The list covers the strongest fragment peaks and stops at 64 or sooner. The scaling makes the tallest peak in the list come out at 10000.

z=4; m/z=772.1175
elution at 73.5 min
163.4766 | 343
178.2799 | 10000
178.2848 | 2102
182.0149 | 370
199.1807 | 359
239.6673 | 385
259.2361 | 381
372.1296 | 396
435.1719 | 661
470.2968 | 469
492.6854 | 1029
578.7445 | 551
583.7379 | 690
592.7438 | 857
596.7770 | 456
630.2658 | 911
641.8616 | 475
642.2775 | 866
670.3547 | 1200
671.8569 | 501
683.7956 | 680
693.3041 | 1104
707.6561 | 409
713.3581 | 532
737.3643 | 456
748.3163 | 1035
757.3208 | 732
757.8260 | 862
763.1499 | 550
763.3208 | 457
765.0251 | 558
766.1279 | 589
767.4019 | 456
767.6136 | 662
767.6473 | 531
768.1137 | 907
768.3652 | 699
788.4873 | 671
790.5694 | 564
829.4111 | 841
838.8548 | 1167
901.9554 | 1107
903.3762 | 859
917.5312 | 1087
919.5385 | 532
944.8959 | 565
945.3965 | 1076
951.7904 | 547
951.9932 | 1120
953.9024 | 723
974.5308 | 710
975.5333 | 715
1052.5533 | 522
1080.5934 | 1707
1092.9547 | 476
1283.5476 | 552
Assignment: AYNHDMHDSLVTEYETVYETLDALKK (90%)
Formula: C136H205N33O47S | Calculated monoisotopic mass: 3084.4386 Da | Precursor mass error: +0.7 ppm | Matched intensity: 35% | Protein's organism: Bacillus subtilis | Residues whose order the peaks leave open: A1-H7, S9-L10, T12-E13, T20-K26
Matched peaks: b7^2 (435.1719); b8^2 (492.6854); b10-18^2 (583.7379); b10^2 (592.7438); b11^2 (642.2775); b12-18^2 (683.7956); b13-18^2 (748.3163); b13^2 (757.3208); b13^2 M+1 (757.8260); precursor-18^4 (767.6136); y7 (788.4873); b14^2 (838.8548); y15^2 (901.9554); b15^2 (903.3762); y8 (917.5312); b16-18^2 (944.8959); b16-18^2 M+1 (945.3965); b16^2 (953.9024); y9 (1080.5934); b11 (1283.5476)

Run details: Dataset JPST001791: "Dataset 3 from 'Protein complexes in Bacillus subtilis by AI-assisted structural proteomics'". This one is from Bacillus subtilis subsp. subtilis str. 168. The sample: strain: 168; material: cells, soluble proteome; treatment: in-cell crosslinking with DSSO; extract: crosslinked peptides enriched by cation exchange and size exclusion chromatography. Protease for the digest: trypsin. The peptides were measured on Orbitrap Fusion Lumos.